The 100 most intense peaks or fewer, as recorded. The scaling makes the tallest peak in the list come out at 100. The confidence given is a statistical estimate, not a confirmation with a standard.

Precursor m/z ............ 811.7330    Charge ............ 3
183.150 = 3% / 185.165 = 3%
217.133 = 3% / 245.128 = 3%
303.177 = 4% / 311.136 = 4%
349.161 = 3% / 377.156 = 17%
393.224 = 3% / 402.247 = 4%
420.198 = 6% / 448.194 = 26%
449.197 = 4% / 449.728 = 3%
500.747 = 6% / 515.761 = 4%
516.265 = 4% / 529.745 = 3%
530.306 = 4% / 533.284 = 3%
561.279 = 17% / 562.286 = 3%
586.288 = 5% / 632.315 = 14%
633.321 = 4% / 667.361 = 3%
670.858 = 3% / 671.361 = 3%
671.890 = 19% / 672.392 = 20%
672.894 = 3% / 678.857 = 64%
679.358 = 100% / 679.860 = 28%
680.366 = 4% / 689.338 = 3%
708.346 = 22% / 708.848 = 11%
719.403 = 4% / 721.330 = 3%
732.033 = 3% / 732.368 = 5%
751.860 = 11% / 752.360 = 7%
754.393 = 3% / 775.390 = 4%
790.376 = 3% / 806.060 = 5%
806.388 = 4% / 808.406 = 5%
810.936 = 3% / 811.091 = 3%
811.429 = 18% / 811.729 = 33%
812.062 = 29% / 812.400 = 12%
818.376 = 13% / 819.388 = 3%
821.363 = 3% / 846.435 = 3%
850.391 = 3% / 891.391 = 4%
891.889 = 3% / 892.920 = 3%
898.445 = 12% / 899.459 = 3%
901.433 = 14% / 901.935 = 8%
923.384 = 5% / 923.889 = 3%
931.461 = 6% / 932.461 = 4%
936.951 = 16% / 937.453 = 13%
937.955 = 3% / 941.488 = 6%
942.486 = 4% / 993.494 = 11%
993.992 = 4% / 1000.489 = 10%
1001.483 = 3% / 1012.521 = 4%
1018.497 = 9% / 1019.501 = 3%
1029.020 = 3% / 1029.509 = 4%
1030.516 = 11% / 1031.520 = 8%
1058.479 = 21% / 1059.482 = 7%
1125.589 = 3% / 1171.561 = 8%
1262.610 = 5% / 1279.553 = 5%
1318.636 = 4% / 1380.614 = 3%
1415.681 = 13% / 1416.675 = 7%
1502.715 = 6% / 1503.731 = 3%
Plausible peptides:
1. [Gln->pyro-Glu]-QQHALAGEISPFLC[Carbamidomethyl]SGSHQVQR, almost certain
Mods: cyclisation to pyroglutamate on the N-terminus and carbamidomethylation on C14
Formula: C104H161N33O33S
Intensity explained: 72%
Bond coverage: 18 of 21
Taxon: Homo sapiens
Measured neutral mass: 2432.177 Da
Stretches of unproven order: Q1-Q2, S15-G16, Q21-R22
Peak identities: 303.177 [y2] | 402.247 [y3] | 530.306 [y4] | 667.361 [y5] | 754.393 [y6] | 898.445 [y8] | 449.728 [y8++] | 1058.479 [y9] | 529.745 [y9++] | 1171.561 [y10] | 586.288 [y10++] | 1318.636 [y11] | 1415.681 [y12] | 708.346 [y12++] | 1502.715 [y13] | 751.860 [y13++] | 808.406 [y14++] | 901.433 [y16++] | 936.951 [y17++] | 993.494 [y18++] | 1029.020 [y19++] | 732.033 [y20+++] | 377.156 [b3] | 448.194 [b4] | 561.279 [b5] | 632.315 [b6] | 689.338 [b7] | 818.376 [b8] | 931.461 [b9] | 1018.497 [b10] | 1262.610 [b12] | 892.920 [y16-NH3++] | 1000.489 [b10-H2O] | 500.747 [b10-H2O++] | 679.358 [b13-H2O++] | 349.161 [a3] | 420.198 [a4] | 533.284 [a5] | 806.060 [p-NH3+++] | 811.729 [p+++] | 217.133 [int. PF-CO] | 245.128 [int. PF] | 393.224 [int. HALA] | 449.197 [b4 isotope] | 562.286 [b5 isotope] | 633.321 [b6 isotope] | 679.860 [b13-H2O++ isotope] | 680.366 [b13-H2O++ 2nd isotope] | 708.848 [y12++ isotope] | 732.368 [y20+++ isotope] | 752.360 [y13++ isotope] | 806.388 [p-NH3+++ isotope] | 812.062 [p+++ isotope] | 812.400 [p+++ 2nd isotope] | 901.935 [y16++ isotope] | 932.461 [b9 isotope] | 937.453 [y17++ isotope] | 937.955 [y17++ 2nd isotope] | 993.992 [y18++ isotope] | 1019.501 [b10 isotope] | 1059.482 [y9 isotope] | 1416.675 [y12 isotope] | 1503.731 [y13 isotope]

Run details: The specimen is from Homo sapiens. Digested with trypsin. Note that fragmentation was by HCD.